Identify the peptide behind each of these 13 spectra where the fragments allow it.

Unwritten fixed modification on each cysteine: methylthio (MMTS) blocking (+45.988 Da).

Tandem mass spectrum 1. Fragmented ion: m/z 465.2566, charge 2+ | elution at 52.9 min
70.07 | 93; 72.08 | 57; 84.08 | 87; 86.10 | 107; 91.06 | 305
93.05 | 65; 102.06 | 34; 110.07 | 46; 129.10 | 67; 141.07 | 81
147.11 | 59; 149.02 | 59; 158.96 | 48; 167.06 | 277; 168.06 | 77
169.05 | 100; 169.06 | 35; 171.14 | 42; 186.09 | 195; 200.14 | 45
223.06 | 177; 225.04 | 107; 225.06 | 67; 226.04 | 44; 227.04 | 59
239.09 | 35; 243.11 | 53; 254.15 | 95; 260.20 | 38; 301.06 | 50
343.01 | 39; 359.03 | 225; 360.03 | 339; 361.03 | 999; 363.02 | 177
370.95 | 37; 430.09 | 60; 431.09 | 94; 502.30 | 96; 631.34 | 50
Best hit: ANLEGANLK
Match confidence: 0.90
Mods: none | Precursor mass error: +0.9 ppm | Cleavages seen: 5 of 8
Peaks accounted for: b2 at 186.09; immonium L/I at 86.10; y5 at 502.30; immonium K-NH3 at 84.08; y1-H2O at 129.10; y1 at 147.11; y6 at 631.34; y2 at 260.20; b2-NH3 at 169.06; immonium E at 102.06

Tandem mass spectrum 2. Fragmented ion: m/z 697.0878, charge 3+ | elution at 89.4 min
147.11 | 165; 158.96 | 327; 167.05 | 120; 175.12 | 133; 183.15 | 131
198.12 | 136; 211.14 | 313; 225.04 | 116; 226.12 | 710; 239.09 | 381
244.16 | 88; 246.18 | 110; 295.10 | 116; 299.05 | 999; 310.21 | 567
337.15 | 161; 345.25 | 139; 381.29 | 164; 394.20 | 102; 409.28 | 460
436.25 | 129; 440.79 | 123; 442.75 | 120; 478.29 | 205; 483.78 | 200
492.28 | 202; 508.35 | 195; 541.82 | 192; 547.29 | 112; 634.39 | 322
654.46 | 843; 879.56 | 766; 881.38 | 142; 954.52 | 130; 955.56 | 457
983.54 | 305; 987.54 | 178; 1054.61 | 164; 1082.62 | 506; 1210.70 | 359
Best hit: KQELRAASVVQPQPLVVVK
Match confidence: 0.90
Mods: none | Precursor mass error: -0.2 ppm | Cleavages seen: 8 of 18
Peaks accounted for: y6 at 654.46; y8 at 879.56; int. PLV at 310.21; b10 at 1082.62; int. PLVV at 409.28; a9 at 955.56; b11 at 1210.70; int. PQPLVV at 634.39; b9 at 983.54; b9++ at 492.28; b9-NH3++ at 483.78; int. PLVVV at 508.35; b10++ at 541.82; y1 at 147.11; y3 at 345.25; int. PQPL at 436.25; b8++ at 442.75; y2 at 246.18

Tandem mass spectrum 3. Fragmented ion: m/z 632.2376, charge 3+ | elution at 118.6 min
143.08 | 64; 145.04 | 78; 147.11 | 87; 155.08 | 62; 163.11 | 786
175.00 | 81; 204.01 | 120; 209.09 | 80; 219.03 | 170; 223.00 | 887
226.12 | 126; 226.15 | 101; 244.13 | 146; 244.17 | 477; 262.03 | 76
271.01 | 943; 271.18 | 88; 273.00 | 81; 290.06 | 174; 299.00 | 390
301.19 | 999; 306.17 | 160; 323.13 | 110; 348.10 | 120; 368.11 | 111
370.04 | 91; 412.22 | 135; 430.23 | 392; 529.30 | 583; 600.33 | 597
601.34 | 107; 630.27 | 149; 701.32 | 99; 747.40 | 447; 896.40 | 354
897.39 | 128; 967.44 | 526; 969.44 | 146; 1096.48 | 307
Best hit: CCAADDKEACFAVEGPK
Match confidence: 0.99
Mods: only the fixed ones | Precursor mass error: +0.6 ppm | Cleavages seen: 12 of 16
Peaks accounted for: y3 at 301.19; a2 at 271.01; y6 at 600.33; y5 at 529.30; y9 at 967.44; y2 at 244.17; y7 at 747.40; y4 at 430.23; b2 at 299.00; y8 at 896.40; y10 at 1096.48; int. DK at 244.13; y4-H2O at 412.22; int. ACF at 368.11; y2-H2O at 226.15; b3 at 370.04; y1 at 147.11; int. AA at 143.08; int. GP at 155.08

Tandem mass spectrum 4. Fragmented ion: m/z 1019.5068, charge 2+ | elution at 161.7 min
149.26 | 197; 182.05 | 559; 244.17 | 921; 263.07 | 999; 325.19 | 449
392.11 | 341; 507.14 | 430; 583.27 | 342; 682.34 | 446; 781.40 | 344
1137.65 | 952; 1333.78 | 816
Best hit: DM(ox)EDPTPVPNIEEVVLPK
Match confidence: 0.90
Mods: oxidation on M2 | Precursor mass error: +0.7 ppm | Cleavages seen: 6 of 17
Peaks accounted for: b2 at 263.07; y10 at 1137.65; y2 at 244.17; y12 at 1333.78; int. PNI at 325.19; int. PNIEEV at 682.34; b4 at 507.14; int. PNIEE at 583.27; b3 at 392.11

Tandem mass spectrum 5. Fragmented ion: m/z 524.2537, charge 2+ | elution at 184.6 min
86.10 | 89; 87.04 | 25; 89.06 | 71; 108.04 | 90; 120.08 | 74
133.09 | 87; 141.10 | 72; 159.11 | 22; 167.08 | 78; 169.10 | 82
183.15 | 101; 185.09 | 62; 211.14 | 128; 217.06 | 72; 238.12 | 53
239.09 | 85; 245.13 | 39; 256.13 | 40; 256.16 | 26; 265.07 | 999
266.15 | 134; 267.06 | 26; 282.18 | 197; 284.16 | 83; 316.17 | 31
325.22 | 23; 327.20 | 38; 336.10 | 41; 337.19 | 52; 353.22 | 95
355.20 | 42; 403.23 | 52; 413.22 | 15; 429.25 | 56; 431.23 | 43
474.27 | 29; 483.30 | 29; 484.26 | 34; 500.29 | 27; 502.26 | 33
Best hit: unassigned

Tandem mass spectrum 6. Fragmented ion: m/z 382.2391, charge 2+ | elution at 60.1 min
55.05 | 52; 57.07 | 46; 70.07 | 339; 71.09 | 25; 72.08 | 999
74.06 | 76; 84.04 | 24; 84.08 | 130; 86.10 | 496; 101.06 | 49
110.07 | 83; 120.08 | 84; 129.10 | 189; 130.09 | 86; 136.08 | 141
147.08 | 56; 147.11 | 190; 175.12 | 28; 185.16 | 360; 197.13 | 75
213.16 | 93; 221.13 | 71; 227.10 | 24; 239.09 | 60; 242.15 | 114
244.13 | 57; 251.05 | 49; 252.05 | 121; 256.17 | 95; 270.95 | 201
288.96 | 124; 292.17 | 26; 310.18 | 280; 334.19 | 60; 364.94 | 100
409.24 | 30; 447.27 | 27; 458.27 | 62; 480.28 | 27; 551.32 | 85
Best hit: VLAAVYK
Match confidence: 0.85
Alternative assignments: anything else [0.15]
Mods: none | Precursor mass error: -0.4 ppm | Cleavages seen: 5 of 6
Peaks accounted for: immonium V at 72.08; immonium L/I at 86.10; a2 at 185.16; y2 at 310.18; y1 at 147.11; y1-H2O at 129.10; immonium Y at 136.08; immonium K-NH3 at 84.08; int. AAV at 242.15; int. LAA at 256.17; b2 at 213.16; y1-NH3 at 130.09; y5 at 551.32; y3 at 409.24; y4 at 480.28; y2-H2O at 292.17

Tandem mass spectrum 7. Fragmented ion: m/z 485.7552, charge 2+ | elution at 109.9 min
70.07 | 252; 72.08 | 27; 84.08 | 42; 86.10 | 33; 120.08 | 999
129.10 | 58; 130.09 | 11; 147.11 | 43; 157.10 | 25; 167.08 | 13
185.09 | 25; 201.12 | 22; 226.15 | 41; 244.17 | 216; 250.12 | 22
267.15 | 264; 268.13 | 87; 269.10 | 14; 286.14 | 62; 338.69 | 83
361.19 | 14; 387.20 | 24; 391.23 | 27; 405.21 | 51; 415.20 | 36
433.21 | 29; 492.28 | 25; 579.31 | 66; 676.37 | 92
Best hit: no peptide assigned

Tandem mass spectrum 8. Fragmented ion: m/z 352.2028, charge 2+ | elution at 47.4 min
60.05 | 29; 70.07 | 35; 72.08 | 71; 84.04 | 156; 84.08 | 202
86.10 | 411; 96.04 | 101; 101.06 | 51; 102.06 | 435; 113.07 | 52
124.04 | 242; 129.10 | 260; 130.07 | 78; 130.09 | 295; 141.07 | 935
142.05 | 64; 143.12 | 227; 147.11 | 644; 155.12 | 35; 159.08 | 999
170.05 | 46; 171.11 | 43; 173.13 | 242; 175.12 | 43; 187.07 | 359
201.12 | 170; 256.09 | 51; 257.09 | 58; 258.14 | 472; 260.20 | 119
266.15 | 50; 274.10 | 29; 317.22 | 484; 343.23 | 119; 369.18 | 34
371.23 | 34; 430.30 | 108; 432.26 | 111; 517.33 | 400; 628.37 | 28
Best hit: GESLGIK
Match confidence: 0.90
Mods: none | Precursor mass error: -0.2 ppm | Cleavages seen: 5 of 6
Peaks accounted for: a2 at 159.08; y1 at 147.11; y3 at 317.22; int. SLG at 258.14; immonium E at 102.06; immonium L/I at 86.10; y5 at 517.33; b2 at 187.07; y1-NH3 at 130.09; y1-H2O at 129.10; int. SL-CO at 173.13; int. LG-CO at 143.12; immonium K-NH3 at 84.08; int. SL at 201.12; immonium E-H2O at 84.04; y2 at 260.20; y4 at 430.30; b3-H2O at 256.09; int. LG at 171.11; int. SLGI at 371.23; b4-H2O at 369.18; immonium S at 60.05; b3 at 274.10; y6-H2O at 628.37

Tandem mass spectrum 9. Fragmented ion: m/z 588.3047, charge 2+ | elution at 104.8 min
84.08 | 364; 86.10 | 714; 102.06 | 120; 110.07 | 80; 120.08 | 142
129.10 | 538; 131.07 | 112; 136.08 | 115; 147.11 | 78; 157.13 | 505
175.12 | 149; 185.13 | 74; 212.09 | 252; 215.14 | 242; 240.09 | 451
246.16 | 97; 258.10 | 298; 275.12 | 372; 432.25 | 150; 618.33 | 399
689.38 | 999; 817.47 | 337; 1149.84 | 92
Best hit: unknown

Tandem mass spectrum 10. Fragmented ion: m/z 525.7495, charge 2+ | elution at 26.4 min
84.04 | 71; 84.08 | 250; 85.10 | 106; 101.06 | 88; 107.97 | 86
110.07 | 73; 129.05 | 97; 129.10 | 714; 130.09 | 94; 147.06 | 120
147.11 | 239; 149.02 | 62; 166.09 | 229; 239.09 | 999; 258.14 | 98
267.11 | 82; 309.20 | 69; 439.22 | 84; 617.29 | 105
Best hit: none found

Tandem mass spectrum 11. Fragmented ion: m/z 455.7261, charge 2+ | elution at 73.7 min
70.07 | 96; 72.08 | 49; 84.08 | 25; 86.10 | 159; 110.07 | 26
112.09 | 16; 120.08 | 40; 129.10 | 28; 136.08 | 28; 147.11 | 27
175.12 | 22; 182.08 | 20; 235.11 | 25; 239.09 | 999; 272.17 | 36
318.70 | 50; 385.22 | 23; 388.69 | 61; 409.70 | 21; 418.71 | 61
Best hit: unassigned

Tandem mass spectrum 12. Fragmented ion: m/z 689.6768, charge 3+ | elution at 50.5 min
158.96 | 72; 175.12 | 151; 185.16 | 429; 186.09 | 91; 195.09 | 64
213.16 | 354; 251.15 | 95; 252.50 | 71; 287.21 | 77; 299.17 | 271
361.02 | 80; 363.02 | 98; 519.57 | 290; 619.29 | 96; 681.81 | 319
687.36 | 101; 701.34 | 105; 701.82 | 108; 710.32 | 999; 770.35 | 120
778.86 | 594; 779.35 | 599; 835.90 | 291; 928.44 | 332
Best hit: unidentified

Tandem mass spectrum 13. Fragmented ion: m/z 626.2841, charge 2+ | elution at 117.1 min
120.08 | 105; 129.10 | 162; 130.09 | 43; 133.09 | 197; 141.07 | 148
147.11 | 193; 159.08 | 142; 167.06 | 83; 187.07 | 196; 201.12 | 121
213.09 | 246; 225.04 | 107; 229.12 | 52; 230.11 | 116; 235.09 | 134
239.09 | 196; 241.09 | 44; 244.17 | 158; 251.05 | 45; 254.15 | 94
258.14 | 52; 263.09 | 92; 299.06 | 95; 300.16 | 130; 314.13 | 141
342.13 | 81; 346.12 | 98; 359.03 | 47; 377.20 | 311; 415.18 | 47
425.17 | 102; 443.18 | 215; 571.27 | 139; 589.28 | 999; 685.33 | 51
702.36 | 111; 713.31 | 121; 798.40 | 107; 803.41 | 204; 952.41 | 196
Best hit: unknown

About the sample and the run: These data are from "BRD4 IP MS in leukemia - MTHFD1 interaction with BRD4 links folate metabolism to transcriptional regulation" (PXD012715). Sample source (organism): Homo sapiens. Conditions of this sample: material: nuclear extract of leukemia cells; treatment: anti-BRD4 pull-down; extract: BRD4 immunopurification, on-bead digest. Enzyme used for proteolysis: trypsin. The fragmentation method was HCD, and the measurements were made on Q Exactive.